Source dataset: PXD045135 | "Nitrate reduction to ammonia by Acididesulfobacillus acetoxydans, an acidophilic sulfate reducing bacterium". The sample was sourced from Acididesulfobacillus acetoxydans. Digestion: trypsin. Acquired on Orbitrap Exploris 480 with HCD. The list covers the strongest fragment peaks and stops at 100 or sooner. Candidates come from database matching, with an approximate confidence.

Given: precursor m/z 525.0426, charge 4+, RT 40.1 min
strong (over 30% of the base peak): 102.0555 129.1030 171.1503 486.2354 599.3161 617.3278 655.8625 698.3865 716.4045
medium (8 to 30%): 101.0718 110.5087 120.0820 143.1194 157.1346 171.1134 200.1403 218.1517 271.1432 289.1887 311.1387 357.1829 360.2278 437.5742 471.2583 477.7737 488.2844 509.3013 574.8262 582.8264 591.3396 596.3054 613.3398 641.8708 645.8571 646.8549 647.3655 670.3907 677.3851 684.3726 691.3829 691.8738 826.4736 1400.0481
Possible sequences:
  RVDDLVKQLNEAVEQAAKA	99%
Formula: C89H153N27O31 | Source protein: Prismane_assoc: hybrid cluster protein-associated redox disulfide domain (DEACI_0214, A0A8S0WHT9) | Location: 50-68 | Observed mass: 2096.141 Da | Order taken from the database: R1-D4, L9-N10, K18-A19
Fragment ions: Q immonium at 101.0718, E immonium at 102.0555, int AV-CO at 143.1194, int AV at 171.1134, y2-H2O at 200.1403, y2 at 218.1517, int QAA at 271.1432, y3 at 289.1887, y4 at 360.2278, b11+++ at 437.5742, y5-NH3 at 471.2583, b8++ at 477.7737, b4 at 486.2354, y5 at 488.2844, b10-NH3++ at 582.8264, b10++ at 591.3396, b5 at 599.3161, y6 at 617.3278, b11-H2O++ at 646.8549, b11++ at 655.8625, a6 at 670.3907, b12++ at 691.3829, y13-NH3++ at 691.8738, b6 at 698.3865, y7 at 716.4045, b7 at 826.4736